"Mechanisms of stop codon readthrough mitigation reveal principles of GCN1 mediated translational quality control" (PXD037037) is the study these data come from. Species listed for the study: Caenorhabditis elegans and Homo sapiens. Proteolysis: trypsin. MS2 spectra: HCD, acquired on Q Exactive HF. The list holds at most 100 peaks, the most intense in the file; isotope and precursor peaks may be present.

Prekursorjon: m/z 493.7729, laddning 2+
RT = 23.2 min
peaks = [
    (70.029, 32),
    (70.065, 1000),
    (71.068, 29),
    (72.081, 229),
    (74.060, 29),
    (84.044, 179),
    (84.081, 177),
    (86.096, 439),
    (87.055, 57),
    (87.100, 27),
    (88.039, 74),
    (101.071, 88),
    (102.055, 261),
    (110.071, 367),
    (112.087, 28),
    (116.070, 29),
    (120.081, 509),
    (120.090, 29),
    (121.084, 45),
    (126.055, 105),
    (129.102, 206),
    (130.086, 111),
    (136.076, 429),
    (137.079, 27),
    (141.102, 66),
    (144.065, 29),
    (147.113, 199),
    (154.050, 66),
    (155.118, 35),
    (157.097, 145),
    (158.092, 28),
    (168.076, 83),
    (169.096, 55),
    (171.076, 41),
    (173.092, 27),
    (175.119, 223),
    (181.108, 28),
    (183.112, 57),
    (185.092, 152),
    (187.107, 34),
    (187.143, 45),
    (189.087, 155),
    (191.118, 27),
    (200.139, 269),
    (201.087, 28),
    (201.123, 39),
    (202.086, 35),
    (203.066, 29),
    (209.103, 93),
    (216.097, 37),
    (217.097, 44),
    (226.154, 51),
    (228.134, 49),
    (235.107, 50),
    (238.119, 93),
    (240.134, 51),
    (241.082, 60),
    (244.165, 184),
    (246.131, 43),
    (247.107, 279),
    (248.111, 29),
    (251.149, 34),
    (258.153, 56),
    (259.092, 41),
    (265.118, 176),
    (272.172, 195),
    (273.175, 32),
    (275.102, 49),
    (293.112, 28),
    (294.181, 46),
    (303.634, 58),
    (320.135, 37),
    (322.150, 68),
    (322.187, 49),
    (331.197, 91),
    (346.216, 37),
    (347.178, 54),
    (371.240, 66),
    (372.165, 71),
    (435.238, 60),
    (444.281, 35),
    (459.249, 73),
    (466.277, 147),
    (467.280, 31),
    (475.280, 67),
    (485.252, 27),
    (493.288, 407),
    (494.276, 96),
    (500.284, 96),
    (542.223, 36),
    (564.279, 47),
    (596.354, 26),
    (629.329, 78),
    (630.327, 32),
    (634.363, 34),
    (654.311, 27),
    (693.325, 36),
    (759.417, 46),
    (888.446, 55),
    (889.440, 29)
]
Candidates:
1) NLYAHIQK	0.95
Modifications: none; Chemical formula: C45H71N13O12; Calculated monoisotopic mass: 985.5345 Da; Error: -3.3 ppm; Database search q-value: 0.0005
Marked peaks:
immonium L/I	86.096
immonium Y	136.076
immonium H	110.071
a2	200.139
y1-H2O	129.102
y1	147.113
immonium Q-NH3	84.044
immonium K-NH3	84.081
y1-NH3	130.086
immonium Q	101.071
internal-YAH	372.165
a1	87.055
b2	228.134
internal-AHI	322.187
y6	759.417
internal-LYAH	485.252
immonium L/I M+1	87.100
immonium Y M+1	137.079
y5	596.354